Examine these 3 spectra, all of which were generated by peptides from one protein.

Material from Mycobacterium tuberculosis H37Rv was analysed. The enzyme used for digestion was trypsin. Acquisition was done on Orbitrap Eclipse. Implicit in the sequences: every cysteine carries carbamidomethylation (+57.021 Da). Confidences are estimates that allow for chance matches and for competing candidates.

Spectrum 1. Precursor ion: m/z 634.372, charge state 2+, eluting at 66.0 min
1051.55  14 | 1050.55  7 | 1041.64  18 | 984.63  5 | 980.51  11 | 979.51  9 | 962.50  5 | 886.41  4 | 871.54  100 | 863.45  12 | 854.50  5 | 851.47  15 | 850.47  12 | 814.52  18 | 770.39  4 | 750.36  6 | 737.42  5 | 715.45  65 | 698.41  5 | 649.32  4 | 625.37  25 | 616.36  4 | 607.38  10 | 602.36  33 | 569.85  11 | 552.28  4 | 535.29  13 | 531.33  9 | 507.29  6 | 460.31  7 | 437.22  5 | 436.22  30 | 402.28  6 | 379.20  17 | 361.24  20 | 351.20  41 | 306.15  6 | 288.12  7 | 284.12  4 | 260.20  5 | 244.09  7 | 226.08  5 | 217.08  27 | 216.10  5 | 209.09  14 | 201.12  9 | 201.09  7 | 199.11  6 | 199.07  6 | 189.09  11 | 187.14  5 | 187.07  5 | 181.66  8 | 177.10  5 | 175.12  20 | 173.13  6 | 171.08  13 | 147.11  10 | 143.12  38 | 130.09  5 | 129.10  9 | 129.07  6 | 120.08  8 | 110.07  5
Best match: EPGIGVIAEVKR
Match probability: 0.99
Other candidates: none found
Peak annotations:
* 175.12 = y1
* 402.28 = y3
* 531.33 = y4
* 602.36 = y5
* 715.45 = y6
* 814.52 = y7
* 871.54 = y8
* 1041.64 = y10
* 569.85 = y11(2+)
* 284.12 = b3
* 737.42 = b8
* 854.50 = y8-NH3
* 209.09 = b2-H2O
* 379.20 = b4-H2O
* 436.22 = b5-H2O
* 535.29 = b6-H2O
* 199.11 = a2
* 625.37 = prec-H2O(2+)
* 201.09 = internal AE
Another precursor seems to contribute: TNAENEFVTIK (2+, m/z 633.32): y1 147.11, b2 216.10, y2 260.20, y3 361.24, y4 460.31, y5 607.38, y7 850.47, y8 979.51, y9 1050.55

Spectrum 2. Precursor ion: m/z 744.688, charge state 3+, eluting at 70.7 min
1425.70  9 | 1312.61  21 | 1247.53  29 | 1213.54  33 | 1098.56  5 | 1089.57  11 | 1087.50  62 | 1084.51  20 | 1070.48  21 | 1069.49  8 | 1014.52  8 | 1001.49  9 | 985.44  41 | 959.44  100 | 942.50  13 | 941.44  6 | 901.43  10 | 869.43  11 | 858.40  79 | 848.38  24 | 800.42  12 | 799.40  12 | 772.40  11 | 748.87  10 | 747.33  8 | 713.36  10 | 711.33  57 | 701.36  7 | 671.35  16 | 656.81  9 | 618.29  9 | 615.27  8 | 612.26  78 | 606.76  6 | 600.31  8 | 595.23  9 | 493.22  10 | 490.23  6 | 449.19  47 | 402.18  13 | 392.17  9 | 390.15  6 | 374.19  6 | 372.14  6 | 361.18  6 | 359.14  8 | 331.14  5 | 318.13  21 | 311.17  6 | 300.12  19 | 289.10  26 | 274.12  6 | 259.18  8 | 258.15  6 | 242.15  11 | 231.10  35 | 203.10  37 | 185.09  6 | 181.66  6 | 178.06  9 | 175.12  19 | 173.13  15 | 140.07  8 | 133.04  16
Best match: TESLGM[Oxidation]TALVEVHTEQEADR
Match probability: 0.99
Other candidates: none found
Peak annotations:
* 175.12 = y1
* 361.18 = y3
* 618.29 = y5
* 747.33 = y6
* 848.38 = y7
* 985.44 = y8
* 493.22 = y8(2+)
* 1084.51 = y9
* 1213.54 = y10
* 1312.61 = y11
* 656.81 = y11(2+)
* 1425.70 = y12
* 713.36 = y12(2+)
* 748.87 = y13(2+)
* 799.40 = y14(2+)
* 901.43 = y16(2+)
* 1001.49 = y18(2+)
* 231.10 = b2
* 318.13 = b3
* 869.43 = y16-CH4SO(2+)
* 300.12 = b3-H2O
* 203.10 = a2
* 258.15 = internal SLG

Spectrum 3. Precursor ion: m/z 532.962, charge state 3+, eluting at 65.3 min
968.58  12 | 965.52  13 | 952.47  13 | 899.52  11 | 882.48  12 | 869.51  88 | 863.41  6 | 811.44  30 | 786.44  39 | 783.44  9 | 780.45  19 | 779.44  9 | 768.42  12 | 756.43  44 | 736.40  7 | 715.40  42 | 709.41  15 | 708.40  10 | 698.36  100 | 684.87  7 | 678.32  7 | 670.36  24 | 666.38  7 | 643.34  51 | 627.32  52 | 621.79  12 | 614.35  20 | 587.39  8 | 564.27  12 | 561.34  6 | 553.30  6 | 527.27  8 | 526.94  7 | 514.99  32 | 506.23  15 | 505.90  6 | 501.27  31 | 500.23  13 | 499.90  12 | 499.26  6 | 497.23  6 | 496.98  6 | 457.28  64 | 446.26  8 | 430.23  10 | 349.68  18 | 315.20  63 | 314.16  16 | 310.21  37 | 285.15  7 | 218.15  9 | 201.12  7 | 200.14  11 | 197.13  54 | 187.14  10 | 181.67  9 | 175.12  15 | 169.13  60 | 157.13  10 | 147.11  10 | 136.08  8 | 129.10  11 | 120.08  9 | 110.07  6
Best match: RASPSAGALATIADPAK
Match probability: 0.99
Other candidates: none found
Peak annotations:
* 147.11 = y1
* 218.15 = y2
* 315.20 = y3
* 430.23 = y4
* 501.27 = y5
* 614.35 = y6
* 715.40 = y7
* 786.44 = y8
* 899.52 = y9
* 499.26 = b5
* 627.32 = b7
* 314.16 = b7(2+)
* 698.36 = b8
* 349.68 = b8(2+)
* 811.44 = b9
* 882.48 = b10
* 129.10 = y1-H2O
* 200.14 = y2-H2O
* 201.12 = y2-NH3
* 768.42 = y8-H2O
* 965.52 = b11-H2O
* 670.36 = a8
* 783.44 = a9

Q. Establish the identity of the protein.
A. Indole-3-glycerol phosphate synthase (trpC, P9WFX7).

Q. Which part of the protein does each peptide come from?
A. EPGIGVIAEVKR (49-60), RASPSAGALATIADPAK (60-76), TESLGMTALVEVHTEQEADR (158-177).

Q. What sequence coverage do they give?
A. Together they cover 48 out of 272 residues (18%).